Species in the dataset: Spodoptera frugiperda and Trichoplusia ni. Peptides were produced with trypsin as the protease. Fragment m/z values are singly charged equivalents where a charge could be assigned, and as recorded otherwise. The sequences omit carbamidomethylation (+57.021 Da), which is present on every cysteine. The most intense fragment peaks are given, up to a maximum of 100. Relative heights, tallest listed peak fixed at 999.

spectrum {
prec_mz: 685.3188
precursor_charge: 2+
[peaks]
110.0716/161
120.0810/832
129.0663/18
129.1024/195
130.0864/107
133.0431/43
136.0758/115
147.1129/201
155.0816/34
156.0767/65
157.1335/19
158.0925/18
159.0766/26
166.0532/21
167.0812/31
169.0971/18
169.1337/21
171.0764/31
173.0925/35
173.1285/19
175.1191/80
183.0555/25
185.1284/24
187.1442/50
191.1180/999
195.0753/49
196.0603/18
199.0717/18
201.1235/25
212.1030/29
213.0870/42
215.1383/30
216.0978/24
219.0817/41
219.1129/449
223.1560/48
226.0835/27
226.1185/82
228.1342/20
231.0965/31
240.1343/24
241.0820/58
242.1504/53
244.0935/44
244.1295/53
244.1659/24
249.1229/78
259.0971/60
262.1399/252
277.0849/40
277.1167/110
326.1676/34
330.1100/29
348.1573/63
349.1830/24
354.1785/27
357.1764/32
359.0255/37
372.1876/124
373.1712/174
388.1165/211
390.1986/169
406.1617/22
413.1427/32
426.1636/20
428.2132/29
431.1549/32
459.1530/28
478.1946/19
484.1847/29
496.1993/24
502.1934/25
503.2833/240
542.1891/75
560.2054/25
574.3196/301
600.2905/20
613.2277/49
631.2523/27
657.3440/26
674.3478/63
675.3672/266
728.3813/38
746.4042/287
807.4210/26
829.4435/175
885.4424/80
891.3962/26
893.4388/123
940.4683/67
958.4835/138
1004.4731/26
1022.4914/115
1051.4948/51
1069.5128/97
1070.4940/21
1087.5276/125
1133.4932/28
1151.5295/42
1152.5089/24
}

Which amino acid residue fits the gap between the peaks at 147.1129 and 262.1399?
The two peaks differ by 115.0270; this matches aspartate (D), residue mass 115.0269.

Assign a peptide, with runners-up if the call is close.
AFEEM(ox)ATALQDK (99%)

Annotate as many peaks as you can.
191.1180 (a2) | 120.0810 (imm(F)) | 219.1129 (b2) | 574.3196 (y5) | 746.4042 (y7) | 675.3672 (y6) | 262.1399 (y2) | 503.2833 (y4) | 147.1129 (y1) | 129.1024 (y1-H2O) | 829.4435 (y8-CH4SO) | 373.1712 (y3-NH3) | 390.1986 (y3) | 958.4835 (y9-CH4SO) | 1087.5276 (y10-CH4SO) | 372.1876 (y3-H2O) | 893.4388 (y8) | 1022.4914 (y9) | 277.1167 (internal-FE) | 130.0864 (y1-NH3) | 249.1229 (internal-FE-CO) | 348.1573 (b3) | 242.1504 (internal-LQ) | 244.1295 (y2-H2O) | 244.0935 (internal-QD) | 1151.5295 (y10) | 219.0817 (internal-M(ox)A) | 277.0849 (internal-EM(ox)) | 173.0925 (internal-AT) | 155.0816 (internal-AT-H2O) | 357.1764 (internal-LQD) | 428.2132 (internal-ALQD) | 1004.4731 (y9-H2O) | 185.1284 (internal-AL) | 216.0978 (internal-QD-CO) | 406.1617 (internal-FEE) | 157.1335 (internal-AL-CO)

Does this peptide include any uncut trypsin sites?
There are none.

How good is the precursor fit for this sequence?
The m/z should be 685.3188 in theory, so the error is -0.1 ppm.

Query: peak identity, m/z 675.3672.
That peak, m/z 675.3672, is y6: the last 6 residues (TALQDK), charge 1+.

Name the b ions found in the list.
b2 and b3.